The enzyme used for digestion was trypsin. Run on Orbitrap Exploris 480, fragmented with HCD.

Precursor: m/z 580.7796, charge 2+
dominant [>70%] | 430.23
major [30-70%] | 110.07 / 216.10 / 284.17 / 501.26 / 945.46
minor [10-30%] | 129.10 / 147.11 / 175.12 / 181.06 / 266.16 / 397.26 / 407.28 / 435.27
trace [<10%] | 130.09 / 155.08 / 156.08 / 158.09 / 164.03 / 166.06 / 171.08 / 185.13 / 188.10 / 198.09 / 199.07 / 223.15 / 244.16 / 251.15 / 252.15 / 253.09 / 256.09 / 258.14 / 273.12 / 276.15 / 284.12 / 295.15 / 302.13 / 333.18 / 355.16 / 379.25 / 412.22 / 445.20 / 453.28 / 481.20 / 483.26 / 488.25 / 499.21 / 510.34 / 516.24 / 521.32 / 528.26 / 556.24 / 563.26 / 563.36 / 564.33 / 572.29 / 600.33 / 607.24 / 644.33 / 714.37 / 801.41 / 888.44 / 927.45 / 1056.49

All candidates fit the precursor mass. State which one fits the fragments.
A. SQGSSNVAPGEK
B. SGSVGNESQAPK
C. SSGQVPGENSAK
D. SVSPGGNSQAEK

A; SQGSSNVAPGEK.

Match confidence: 0.99
Peak assignments: y(1) (147.11), y(2) (276.15), y(3) (333.18), y(4) (430.23), y(5) (501.26), y(6) (600.33), y(7) (714.37), y(8) (801.41), y(9) (888.44), y(10) (945.46), b(2) (216.10), b(3) (273.12), y(1)-H2O (129.10), y(1)-NH3 (130.09), y(2)-H2O (258.14), y(4)-H2O (412.22), y(5)-H2O (483.26), y(10)-H2O (927.45), y(11)-NH3 (1056.49), y(11)-H2O(2+) (528.26), b(2)-H2O (198.09), b(2)-NH3 (199.07), b(3)-NH3 (256.09), a(2) (188.10), int PG (155.08), int PGE (284.12), int APGE (355.16)